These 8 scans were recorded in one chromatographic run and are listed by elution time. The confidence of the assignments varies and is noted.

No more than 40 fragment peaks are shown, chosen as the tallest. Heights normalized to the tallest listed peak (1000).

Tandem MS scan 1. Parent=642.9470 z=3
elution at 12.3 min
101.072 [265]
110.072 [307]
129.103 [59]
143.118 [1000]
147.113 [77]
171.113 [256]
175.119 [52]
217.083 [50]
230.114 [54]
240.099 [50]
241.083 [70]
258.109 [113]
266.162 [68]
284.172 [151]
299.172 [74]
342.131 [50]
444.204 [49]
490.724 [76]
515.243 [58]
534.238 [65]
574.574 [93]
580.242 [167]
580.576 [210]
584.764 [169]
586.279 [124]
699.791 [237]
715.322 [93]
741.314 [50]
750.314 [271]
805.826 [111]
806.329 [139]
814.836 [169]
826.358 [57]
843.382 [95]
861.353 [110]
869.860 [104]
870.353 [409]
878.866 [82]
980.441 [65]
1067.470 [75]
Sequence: AVQETDDTSHQEAAC[Carbamidomethyl]HK
Conf.: secure
Protein's organism: Bos taurus
Specificity: one end was not made by the enzyme
Annotation:
101.072 [265] <Q immonium>
110.072 [307] <H immonium>
129.103 [59] <y(1)-H2O>
143.118 [1000] <a(2)>
147.113 [77] <y(1)>
171.113 [256] <b(2)>
175.119 [52] <none>
217.083 [50] <internal-TD>
230.114 [54] <internal-QE-CO>
240.099 [50] <internal-QE-H2O>
241.083 [70] <none>
258.109 [113] <internal-QE>
266.162 [68] <y(2)-H2O>
284.172 [151] <y(2)>
299.172 [74] <b(3)>
342.131 [50] <none>
444.204 [49] <y(3)>
490.724 [76] <y(8)++>
515.243 [58] <y(4)>
534.238 [65] <y(9)++>
574.574 [93] <none>
580.242 [167] <none>
580.576 [210] <none>
584.764 [169] <y(10)++>
586.279 [124] <y(5)>
699.791 [237] <y(12)++>
715.322 [93] <y(6)>
741.314 [50] <b(7)-H2O>
750.314 [271] <y(13)++>
805.826 [111] <y(14)-H2O++>
806.329 [139] <y(14)-NH3++>
814.836 [169] <y(14)++>
826.358 [57] <y(7)-NH3>
843.382 [95] <y(7)>
861.353 [110] <none>
869.860 [104] <y(15)-H2O++>
870.353 [409] <y(15)-NH3++>
878.866 [82] <y(15)++>
980.441 [65] <y(8)>
1067.470 [75] <y(9)>

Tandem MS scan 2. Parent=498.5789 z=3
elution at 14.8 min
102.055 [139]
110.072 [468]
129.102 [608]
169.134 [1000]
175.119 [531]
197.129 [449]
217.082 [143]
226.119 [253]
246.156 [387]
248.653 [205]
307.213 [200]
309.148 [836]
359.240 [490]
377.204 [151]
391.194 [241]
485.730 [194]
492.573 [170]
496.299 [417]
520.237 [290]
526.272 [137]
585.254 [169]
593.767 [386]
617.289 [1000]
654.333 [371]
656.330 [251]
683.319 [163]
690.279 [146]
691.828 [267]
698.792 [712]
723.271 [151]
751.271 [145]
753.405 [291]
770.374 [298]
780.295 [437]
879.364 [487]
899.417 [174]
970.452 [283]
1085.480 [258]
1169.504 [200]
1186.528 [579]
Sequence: unknown

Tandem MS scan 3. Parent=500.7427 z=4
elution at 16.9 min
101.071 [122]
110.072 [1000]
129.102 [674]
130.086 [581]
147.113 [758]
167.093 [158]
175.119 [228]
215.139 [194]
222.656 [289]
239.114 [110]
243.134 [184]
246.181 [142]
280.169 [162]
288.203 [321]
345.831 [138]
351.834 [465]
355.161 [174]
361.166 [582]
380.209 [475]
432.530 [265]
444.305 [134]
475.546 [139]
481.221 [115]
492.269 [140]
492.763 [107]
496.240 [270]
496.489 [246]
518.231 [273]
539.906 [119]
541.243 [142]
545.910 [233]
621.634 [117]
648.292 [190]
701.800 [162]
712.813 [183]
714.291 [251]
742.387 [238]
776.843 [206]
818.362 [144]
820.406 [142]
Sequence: HTTERDFH[Carbamidomethyl]VDEQTTVK
Conf.: uncertain
Close rivals: HTTE[Carbamidomethyl]RDFHVDEQTTVK [outside chance]; HTTERD[Carbamidomethyl]FHVDEQTTVK [outside chance]
Annotation, taking the likeliest candidate:
101.071 [122] <Q immonium>
110.072 [1000] <H immonium>
129.102 [674] <y(1)-H2O>
130.086 [581] <y(1)-NH3>
147.113 [758] <y(1)>
167.093 [158] <none>
175.119 [228] <none>
215.139 [194] <none>
222.656 [289] <none>
239.114 [110] <b(2)>
243.134 [184] <none>
246.181 [142] <y(2)>
280.169 [162] <none>
288.203 [321] <none>
345.831 [138] <none>
351.834 [465] <none>
355.161 [174] <none>
361.166 [582] <b(8)+++>
380.209 [475] <none>
432.530 [265] <b(10)+++>
444.305 [134] <none>
475.546 [139] <b(11)+++>
481.221 [115] <none>
492.269 [140] <none>
492.763 [107] <none>
496.240 [270] <prec-H2O++++>
496.489 [246] <prec-NH3++++>
518.231 [273] <b(12)+++>
539.906 [119] <none>
541.243 [142] <b(8)++>
545.910 [233] <none>
621.634 [117] <y(15)+++>
648.292 [190] <b(10)++>
701.800 [162] <none>
712.813 [183] <b(11)++>
714.291 [251] <none>
742.387 [238] <none>
776.843 [206] <b(12)++>
818.362 [144] <b(13)-H2O++>
820.406 [142] <y(7)>

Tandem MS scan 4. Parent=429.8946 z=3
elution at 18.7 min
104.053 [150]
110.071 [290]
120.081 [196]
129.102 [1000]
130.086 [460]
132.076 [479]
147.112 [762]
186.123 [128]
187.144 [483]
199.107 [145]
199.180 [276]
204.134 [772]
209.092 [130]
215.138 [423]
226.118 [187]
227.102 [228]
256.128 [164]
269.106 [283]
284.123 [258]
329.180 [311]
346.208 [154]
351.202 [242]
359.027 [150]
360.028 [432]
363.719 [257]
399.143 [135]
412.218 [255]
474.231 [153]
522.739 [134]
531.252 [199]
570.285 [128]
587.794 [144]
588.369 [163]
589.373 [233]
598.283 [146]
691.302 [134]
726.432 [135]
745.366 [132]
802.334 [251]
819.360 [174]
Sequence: ILNKQQD[Dehydrated]DFGK
Conf.: uncertain
Close rivals: ILNKQQDD[Dehydrated]FGK [uncertain]
Protein's organism: Bos taurus
Annotation, taking the likeliest candidate:
104.053 [150] <none>
110.071 [290] <none>
120.081 [196] <F immonium>
129.102 [1000] <y(1)-H2O>
130.086 [460] <y(1)-NH3>
132.076 [479] <none>
147.112 [762] <y(1)>
186.123 [128] <y(2)-H2O>
187.144 [483] <none>
199.107 [145] <none>
199.180 [276] <a(2)>
204.134 [772] <y(2)>
209.092 [130] <none>
215.138 [423] <none>
226.118 [187] <none>
227.102 [228] <none>
256.128 [164] <none>
269.106 [283] <none>
284.123 [258] <none>
329.180 [311] <none>
346.208 [154] <none>
351.202 [242] <y(3)>
359.027 [150] <none>
360.028 [432] <none>
363.719 [257] <none>
399.143 [135] <none>
412.218 [255] <none>
474.231 [153] <y(8)++>
522.739 [134] <y(9)-NH3++>
531.252 [199] <y(9)++>
570.285 [128] <none>
587.794 [144] <y(10)++>
588.369 [163] <none>
589.373 [233] <none>
598.283 [146] <none>
691.302 [134] <y(6)>
726.432 [135] <none>
745.366 [132] <none>
802.334 [251] <y(7)-NH3>
819.360 [174] <y(7)>

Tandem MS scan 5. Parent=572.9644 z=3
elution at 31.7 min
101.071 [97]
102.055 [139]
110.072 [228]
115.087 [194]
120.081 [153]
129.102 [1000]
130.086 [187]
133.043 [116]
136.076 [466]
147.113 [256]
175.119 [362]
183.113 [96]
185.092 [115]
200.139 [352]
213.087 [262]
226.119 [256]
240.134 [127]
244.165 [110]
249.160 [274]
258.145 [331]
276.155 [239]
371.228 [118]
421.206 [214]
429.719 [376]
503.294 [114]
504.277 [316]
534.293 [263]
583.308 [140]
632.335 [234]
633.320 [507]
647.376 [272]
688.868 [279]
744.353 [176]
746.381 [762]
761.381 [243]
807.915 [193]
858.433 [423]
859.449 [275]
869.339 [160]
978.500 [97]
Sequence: LYKELPDPQESIQ[Deamidated]R
Conf.: probable
Close rivals: LYKELPDPQ[Deamidated]ESIQR [outside chance]
Protein's organism: Bos taurus
Annotation, taking the likeliest candidate:
101.071 [97] <Q immonium>
102.055 [139] <E immonium>
110.072 [228] <none>
115.087 [194] <none>
120.081 [153] <none>
129.102 [1000] <none>
130.086 [187] <none>
133.043 [116] <none>
136.076 [466] <Y immonium>
147.113 [256] <none>
175.119 [362] <y(1)>
183.113 [96] <none>
185.092 [115] <none>
200.139 [352] <none>
213.087 [262] <none>
226.119 [256] <none>
240.134 [127] <none>
244.165 [110] <none>
249.160 [274] <a(2)>
258.145 [331] <none>
276.155 [239] <none>
371.228 [118] <internal-KEL>
421.206 [214] <y(7)-NH3++>
429.719 [376] <y(7)++>
503.294 [114] <none>
504.277 [316] <y(4)>
534.293 [263] <b(4)>
583.308 [140] <none>
632.335 [234] <none>
633.320 [507] <y(5)>
647.376 [272] <b(5)>
688.868 [279] <none>
744.353 [176] <y(6)-NH3>
746.381 [762] <none>
761.381 [243] <y(6)>
807.915 [193] <none>
858.433 [423] <y(7)>
859.449 [275] <b(7)>
869.339 [160] <none>
978.500 [97] <none>

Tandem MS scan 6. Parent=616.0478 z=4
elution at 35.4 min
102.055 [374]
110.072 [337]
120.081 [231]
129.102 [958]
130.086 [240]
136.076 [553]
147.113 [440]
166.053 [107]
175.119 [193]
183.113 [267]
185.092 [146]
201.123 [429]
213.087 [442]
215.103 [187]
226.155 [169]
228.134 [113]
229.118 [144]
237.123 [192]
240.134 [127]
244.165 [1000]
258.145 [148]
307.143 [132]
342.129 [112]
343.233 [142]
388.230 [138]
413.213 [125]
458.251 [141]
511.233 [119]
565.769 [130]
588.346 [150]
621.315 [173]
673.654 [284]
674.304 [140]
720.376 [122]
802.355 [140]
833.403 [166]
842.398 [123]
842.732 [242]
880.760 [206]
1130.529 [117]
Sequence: EVVDPTKC[Cysteinyl]NLLAEKQYGFC[Carbamidomethyl]K
Conf.: outside chance
Annotation:
102.055 [374] <a(1)>
110.072 [337] <none>
120.081 [231] <F immonium>
129.102 [958] <y(1)-H2O>
130.086 [240] <y(1)-NH3>
136.076 [553] <Y immonium>
147.113 [440] <y(1)>
166.053 [107] <none>
175.119 [193] <none>
183.113 [267] <none>
185.092 [146] <none>
201.123 [429] <a(2)>
213.087 [442] <none>
215.103 [187] <none>
226.155 [169] <none>
228.134 [113] <none>
229.118 [144] <b(2)>
237.123 [192] <none>
240.134 [127] <none>
244.165 [1000] <none>
258.145 [148] <none>
307.143 [132] <y(2)>
342.129 [112] <none>
343.233 [142] <none>
388.230 [138] <none>
413.213 [125] <none>
458.251 [141] <none>
511.233 [119] <y(4)>
565.769 [130] <y(9)++>
588.346 [150] <none>
621.315 [173] <none>
673.654 [284] <y(16)+++>
674.304 [140] <none>
720.376 [122] <none>
802.355 [140] <y(6)>
833.403 [166] <none>
842.398 [123] <none>
842.732 [242] <none>
880.760 [206] <none>
1130.529 [117] <y(9)>

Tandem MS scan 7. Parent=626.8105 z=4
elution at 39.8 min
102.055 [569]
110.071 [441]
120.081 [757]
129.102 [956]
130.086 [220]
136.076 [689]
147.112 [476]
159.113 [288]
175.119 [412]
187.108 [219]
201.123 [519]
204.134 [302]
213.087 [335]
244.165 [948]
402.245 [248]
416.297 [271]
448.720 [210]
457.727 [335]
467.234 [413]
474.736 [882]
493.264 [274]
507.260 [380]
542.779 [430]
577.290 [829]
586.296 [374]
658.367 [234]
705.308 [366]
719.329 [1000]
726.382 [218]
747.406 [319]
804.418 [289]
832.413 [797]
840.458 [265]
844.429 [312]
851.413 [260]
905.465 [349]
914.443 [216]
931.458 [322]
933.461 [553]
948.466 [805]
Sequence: DLRHTFSGVASVESSSGEAFHVGK
Conf.: probable
Protein's organism: Bos taurus
Specificity: one end was not made by the enzyme
Annotation:
102.055 [569] <E immonium>
110.071 [441] <H immonium>
120.081 [757] <F immonium>
129.102 [956] <y(1)-H2O>
130.086 [220] <y(1)-NH3>
136.076 [689] <none>
147.112 [476] <y(1)>
159.113 [288] <none>
175.119 [412] <none>
187.108 [219] <y(2)-NH3>
201.123 [519] <a(2)>
204.134 [302] <y(2)>
213.087 [335] <none>
244.165 [948] <none>
402.245 [248] <none>
416.297 [271] <none>
448.720 [210] <b(8)-H2O++>
457.727 [335] <b(8)++>
467.234 [413] <b(13)+++>
474.736 [882] <none>
493.264 [274] <none>
507.260 [380] <b(9)++>
542.779 [430] <b(10)++>
577.290 [829] <b(11)-H2O++>
586.296 [374] <b(11)++>
658.367 [234] <y(6)>
705.308 [366] <none>
719.329 [1000] <none>
726.382 [218] <none>
747.406 [319] <none>
804.418 [289] <none>
832.413 [797] <none>
840.458 [265] <none>
844.429 [312] <y(8)>
851.413 [260] <none>
905.465 [349] <none>
914.443 [216] <b(8)>
931.458 [322] <y(9)>
933.461 [553] <none>
948.466 [805] <none>

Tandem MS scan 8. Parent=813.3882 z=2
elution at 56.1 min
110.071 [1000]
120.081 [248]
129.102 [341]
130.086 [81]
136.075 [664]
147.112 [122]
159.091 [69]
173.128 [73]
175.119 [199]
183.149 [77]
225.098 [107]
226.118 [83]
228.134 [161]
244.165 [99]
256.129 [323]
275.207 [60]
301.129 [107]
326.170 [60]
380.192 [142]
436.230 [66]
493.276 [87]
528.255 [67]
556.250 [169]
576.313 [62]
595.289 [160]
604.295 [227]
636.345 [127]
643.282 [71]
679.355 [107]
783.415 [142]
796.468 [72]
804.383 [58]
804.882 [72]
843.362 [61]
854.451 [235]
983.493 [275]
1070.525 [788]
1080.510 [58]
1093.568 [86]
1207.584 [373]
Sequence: [Formyl]-NLYHSEAFSINFR
Conf.: probable
Protein's organism: Bos taurus
Annotation:
110.071 [1000] <H immonium>
120.081 [248] <F immonium>
129.102 [341] <none>
130.086 [81] <none>
136.075 [664] <Y immonium>
147.112 [122] <none>
159.091 [69] <none>
173.128 [73] <none>
175.119 [199] <y(1)>
183.149 [77] <none>
225.098 [107] <internal-HS>
226.118 [83] <none>
228.134 [161] <a(2)>
244.165 [99] <none>
256.129 [323] <b(2)>
275.207 [60] <none>
301.129 [107] <internal-YH>
326.170 [60] <none>
380.192 [142] <none>
436.230 [66] <y(3)>
493.276 [87] <none>
528.255 [67] <a(4)>
556.250 [169] <b(4)>
576.313 [62] <none>
595.289 [160] <y(10)-H2O++>
604.295 [227] <y(10)++>
636.345 [127] <y(5)>
643.282 [71] <b(5)>
679.355 [107] <none>
783.415 [142] <y(6)>
796.468 [72] <none>
804.383 [58] <prec-H2O++>
804.882 [72] <prec-NH3++>
843.362 [61] <b(7)>
854.451 [235] <y(7)>
983.493 [275] <y(8)>
1070.525 [788] <y(9)>
1080.510 [58] <none>
1093.568 [86] <none>
1207.584 [373] <y(10)>

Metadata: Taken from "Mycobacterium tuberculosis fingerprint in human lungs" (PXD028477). The study's record names Homo sapiens and Mycobacterium tuberculosis H37Rv. EBC lyophilised; 35 µg protein in 5% SDS, TCEP/chloroacetamide, S-Trap trypsin digestion; nanoLC C18 50 cm, 60 min gradient, Q Exactive HF-X DDA top12 HCD; Mascot search against human and M. tuberculosis H37Rv. Proteolysis was carried out with trypsin. Instrument = Q Exactive HF-X.